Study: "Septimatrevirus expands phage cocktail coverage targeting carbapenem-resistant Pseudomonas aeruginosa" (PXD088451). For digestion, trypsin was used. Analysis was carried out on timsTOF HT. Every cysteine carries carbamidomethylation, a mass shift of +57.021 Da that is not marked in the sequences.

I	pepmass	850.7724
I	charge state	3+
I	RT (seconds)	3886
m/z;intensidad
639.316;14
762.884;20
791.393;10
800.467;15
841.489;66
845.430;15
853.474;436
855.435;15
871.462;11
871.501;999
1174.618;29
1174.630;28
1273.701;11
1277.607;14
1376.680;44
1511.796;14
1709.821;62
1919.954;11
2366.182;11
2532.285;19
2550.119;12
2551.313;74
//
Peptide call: AIYDQSKSGAAGQVFGEPIGAQSLR
How sure: possible
Alternative assignments: nothing close
Labelled peaks: 841.489 = y(8) | 1174.618 = y(11) +FGE | 1273.701 = y(12) +V | 2366.182 = y(23) | 1277.607 = b(13) | 639.316 = b(13)²⁺ | 1376.680 = b(14) +V | 1709.821 = b(17) +FGE | 1919.954 = b(19) +PI | 1511.796 = y(15)-H2O